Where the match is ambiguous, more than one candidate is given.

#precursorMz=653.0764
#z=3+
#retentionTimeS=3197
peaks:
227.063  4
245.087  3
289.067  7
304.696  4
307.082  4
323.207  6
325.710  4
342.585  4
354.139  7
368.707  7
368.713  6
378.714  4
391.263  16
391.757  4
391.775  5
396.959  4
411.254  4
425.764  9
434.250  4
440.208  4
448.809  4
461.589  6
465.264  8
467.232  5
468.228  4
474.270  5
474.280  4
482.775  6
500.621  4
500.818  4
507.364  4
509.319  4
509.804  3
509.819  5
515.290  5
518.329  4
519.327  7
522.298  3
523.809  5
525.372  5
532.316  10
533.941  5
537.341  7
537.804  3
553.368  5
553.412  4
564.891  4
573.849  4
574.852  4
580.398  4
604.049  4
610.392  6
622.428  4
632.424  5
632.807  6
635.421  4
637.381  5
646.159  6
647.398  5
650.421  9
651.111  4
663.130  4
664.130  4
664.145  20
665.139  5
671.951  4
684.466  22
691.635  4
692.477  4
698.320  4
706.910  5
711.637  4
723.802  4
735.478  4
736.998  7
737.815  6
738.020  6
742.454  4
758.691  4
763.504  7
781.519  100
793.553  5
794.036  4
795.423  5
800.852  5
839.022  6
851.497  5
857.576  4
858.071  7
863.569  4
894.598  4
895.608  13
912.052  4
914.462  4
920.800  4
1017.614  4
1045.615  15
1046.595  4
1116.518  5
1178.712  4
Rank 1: ENQLLRLPVLPPKLTLL (99%)
Monoisotopic mass: 1956.2136 Da; Explained intensity: 44%; From protein: Mimecan (Ogn, Q62000); Residues: 176-192; Species: Mus musculus; Precursor neutral mass: 1956.207 Da; Stretches of unproven order: E1-N2, L5-L7, P12-L17
Fragment assignments:
* 684.47 = y6
* 781.52 = y7 +P
* 391.26 = y7++
* 894.60 = y8 +L
* 737.00 = y13++
* 793.55 = y14++ +L
* 857.58 = y15++ +Q
* 434.25 = b7++
* 482.78 = b8++ +P
* 532.32 = b9++ +V
* 637.38 = b11++ +LP
* 763.50 = y7-H2O
* 671.95 = y12-NH3++
* 227.06 = b2-NH3
* 354.14 = b3-H2O
* 467.23 = b4-H2O
* 368.71 = b6-H2O++
* 474.27 = b8-NH3++
* 1045.62 = b9-H2O
* 1046.60 = b9-NH3
* 523.81 = b9-NH3++
* 647.40 = p-NH3+++
* 323.21 = int(PPK)
* 537.34 = int(PPKLT)
* 553.37 = int(PKLTL)
* 650.42 = int(PPKLTL)
* 858.07 = y15++ 13C

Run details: The biological source of the sample is Mus musculus. Experimental condition: material: muscle; extract: endogenous peptide extract. Protease digestion: not performed. Measurements were performed with timsTOF HT as the instrument.